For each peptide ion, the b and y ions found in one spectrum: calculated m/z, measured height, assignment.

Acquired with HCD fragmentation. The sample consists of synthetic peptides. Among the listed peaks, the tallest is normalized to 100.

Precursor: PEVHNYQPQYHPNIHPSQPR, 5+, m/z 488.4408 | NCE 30
584.315 = 100 y5+
292.661 = 93 y5++
524.267 = 77 y13+++
523.281 = 62 y9++
487.262 = 51 y4+
289.140 = 29 b5++
577.273 = 27 b5+
463.230 = 24 b4+
785.897 = 23 y13++
434.701 = 22 b7++
227.103 = 20 b2+
370.672 = 18 b6++
673.342 = 16 y11++
175.119 = 16 y1+
721.374 = 15 y6+
400.230 = 15 y3+
272.172 = 15 y2+
802.866 = 14 b13++
740.336 = 13 b6+
868.395 = 13 b7+
737.371 = 13 y12++
591.810 = 12 y10++
859.408 = 12 b14++
349.189 = 11 y9+++
232.119 = 11 b4++
1045.554 = 9 y9+
326.171 = 7 b3+
491.916 = 6 y12+++
547.257 = 6 b9++
535.580 = 6 b13+++
474.754 = 5 y8++
361.191 = 4 y6++
394.876 = 4 y10+++

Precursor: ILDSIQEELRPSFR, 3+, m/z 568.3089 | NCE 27
738.876 = 100 y12++
795.418 = 29 y13++
681.362 = 18 y11++
227.175 = 14 b2+
581.304 = 8 y9++
637.846 = 5 y10++
342.202 = 3 b3+
517.275 = 2 y8++
506.272 = 2 y4+
599.327 = 2 b10++
175.119 = 2 y1+
388.232 = 2 y6++
928.462 = 1 b8+
452.754 = 1 y7++
429.234 = 1 b4+

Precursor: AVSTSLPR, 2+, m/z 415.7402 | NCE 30
660.367 = 100 y6+
472.288 = 34 y4+
171.113 = 25 b2+
573.336 = 17 y5+
272.172 = 9 y2+
175.119 = 7 y1+
258.145 = 5 b3+
385.256 = 4 y3+
287.171 = 1 y5++

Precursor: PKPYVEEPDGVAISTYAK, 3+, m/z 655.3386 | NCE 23
753.414 = 100 y7+
561.295 = 75 y11++
569.293 = 43 y5+
606.301 = 43 b11++
682.377 = 43 y6+
843.425 = 40 b7+
641.819 = 32 b12++
528.256 = 23 b9++
869.930 = 23 y16++
226.155 = 19 b2+
1121.584 = 18 y11+
556.767 = 18 b10++
909.504 = 17 y9+
1112.526 = 15 b10+
714.382 = 12 b6+
698.361 = 11 b13++
422.216 = 10 b7++
1211.594 = 9 b11+
1024.531 = 7 y10+
852.483 = 7 y8+
377.211 = 6 y7++
482.261 = 6 y4+
585.340 = 6 b5+
625.817 = 5 y12++
1055.504 = 5 b9+
470.742 = 4 b8++
1282.631 = 4 b12+
341.692 = 4 y6++
426.745 = 4 y8++
741.877 = 4 b14++
381.213 = 3 y3+
147.113 = 2 y1+
455.256 = 2 y9++
218.150 = 2 y2+
486.271 = 2 b4+
1250.626 = 2 y12+
357.695 = 2 b6++
690.338 = 1 y13++
1379.669 = 1 y13+